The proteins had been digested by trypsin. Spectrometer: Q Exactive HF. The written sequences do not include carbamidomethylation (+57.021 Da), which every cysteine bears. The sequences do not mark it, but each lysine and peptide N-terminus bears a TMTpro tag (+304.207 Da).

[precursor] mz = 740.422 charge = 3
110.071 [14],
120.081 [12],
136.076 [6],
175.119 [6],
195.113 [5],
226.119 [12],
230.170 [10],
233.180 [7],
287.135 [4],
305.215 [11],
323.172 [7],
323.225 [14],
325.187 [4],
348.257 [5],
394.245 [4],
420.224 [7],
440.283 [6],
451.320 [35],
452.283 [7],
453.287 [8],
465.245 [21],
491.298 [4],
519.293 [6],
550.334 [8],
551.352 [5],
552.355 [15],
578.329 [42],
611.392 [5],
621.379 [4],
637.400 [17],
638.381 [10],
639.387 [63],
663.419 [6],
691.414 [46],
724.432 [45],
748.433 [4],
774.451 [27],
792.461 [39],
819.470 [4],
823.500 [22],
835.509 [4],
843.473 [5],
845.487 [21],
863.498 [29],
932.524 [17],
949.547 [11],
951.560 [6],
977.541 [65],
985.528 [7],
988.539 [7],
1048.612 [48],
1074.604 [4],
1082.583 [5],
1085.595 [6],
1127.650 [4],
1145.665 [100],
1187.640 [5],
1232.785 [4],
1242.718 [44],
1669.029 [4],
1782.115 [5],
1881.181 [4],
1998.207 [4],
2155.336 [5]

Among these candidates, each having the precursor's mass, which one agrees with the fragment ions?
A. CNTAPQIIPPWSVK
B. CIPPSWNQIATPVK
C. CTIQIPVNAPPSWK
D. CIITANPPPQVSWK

Option: D; peptide: CIITANPPPQVSWK.

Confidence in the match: very high, 99%
Peaks accounted for: 195.113: internal PP, 226.119: internal PQ, 287.135: internal TAN, 305.215: cleaved tag, 323.172: internal PPQ, 325.187: internal PQV, 420.224: internal PPPQ, 451.320: y(1), 465.245: b(1), 519.293: internal PPPQV, 550.334: a(2), 578.329: b(2), 637.400: y(2), 663.419: a(3), 691.414: b(3), 724.432: y(3), 774.451: b(4)-H2O, 792.461: b(4), 823.500: y(4), 835.509: a(5), 845.487: b(5)-H2O, 863.498: b(5), 949.547: a(6), 951.560: y(5), 977.541: b(6), 1048.612: y(6), 1074.604: b(7), 1127.650: y(7)-H2O, 1145.665: y(7), 1242.718: y(8)